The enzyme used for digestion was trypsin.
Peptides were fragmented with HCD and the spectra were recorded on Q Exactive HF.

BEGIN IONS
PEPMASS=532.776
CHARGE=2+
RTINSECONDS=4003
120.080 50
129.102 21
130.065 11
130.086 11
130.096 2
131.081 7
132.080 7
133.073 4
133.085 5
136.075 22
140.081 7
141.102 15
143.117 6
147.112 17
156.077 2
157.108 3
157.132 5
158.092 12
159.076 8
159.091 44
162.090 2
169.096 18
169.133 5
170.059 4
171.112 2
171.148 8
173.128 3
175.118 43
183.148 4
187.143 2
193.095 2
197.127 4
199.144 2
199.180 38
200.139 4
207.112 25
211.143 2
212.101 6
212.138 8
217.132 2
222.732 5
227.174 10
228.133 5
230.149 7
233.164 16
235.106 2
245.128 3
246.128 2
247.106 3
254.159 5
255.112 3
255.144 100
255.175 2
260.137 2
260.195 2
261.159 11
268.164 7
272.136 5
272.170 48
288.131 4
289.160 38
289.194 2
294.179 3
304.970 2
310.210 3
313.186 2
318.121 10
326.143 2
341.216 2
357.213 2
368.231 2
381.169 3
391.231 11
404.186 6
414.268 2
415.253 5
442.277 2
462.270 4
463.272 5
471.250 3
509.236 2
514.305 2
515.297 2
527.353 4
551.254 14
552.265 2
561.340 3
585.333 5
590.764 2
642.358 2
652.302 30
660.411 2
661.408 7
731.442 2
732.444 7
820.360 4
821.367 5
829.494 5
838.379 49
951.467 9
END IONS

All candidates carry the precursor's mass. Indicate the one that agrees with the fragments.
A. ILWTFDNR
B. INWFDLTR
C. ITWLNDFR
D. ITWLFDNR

Answer A: ILWTFDNR.

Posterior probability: 0.99
Annotation:
ion	m/z
imm F	120.080
y1-H2O	157.108
y1-NH3	158.092
imm W	159.091
y1	175.118
a2	199.180
b2	227.174
y2-NH3	272.136
y2	289.160
y3	404.186
y4	551.254
y5	652.302
y6	838.379
y7	951.467